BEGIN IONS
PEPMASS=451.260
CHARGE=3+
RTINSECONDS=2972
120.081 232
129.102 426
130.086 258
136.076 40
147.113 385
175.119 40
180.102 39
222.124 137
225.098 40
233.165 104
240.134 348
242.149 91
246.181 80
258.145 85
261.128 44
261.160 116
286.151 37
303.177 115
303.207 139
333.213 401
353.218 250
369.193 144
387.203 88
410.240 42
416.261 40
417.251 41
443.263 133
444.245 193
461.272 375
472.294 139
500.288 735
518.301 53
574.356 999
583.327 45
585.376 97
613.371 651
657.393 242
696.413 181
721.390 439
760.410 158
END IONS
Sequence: EKFLLM[Oxidation]LQSVK [secure]
Mods: oxidation on M6; Molecular formula: C62H106N14O17S; Theoretical neutral mass: 1350.7581 Da; Explained intensity: 81%
Fragment assignments: 120.081 imm(F); 129.102 y1-H2O; 130.086 y1-NH3; 147.113 y1; 233.165 FL-CO internal; 240.134 b2-H2O; 242.149 LQ internal; 246.181 y2; 258.145 b2; 261.128 LM[Oxidation] internal; 261.160 FL internal; 333.213 y3; 387.203 b3-H2O; 443.263 y4-H2O; 444.245 y4-NH3; 461.272 y4; 500.288 b4-H2O; 518.301 b4; 574.356 y5; 613.371 b5-H2O; 657.393 y6-CH4SO; 721.390 y6; 760.410 b6-H2O

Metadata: Sample origin: Homo sapiens. Peptides were generated by digestion with trypsin. These are HCD spectra.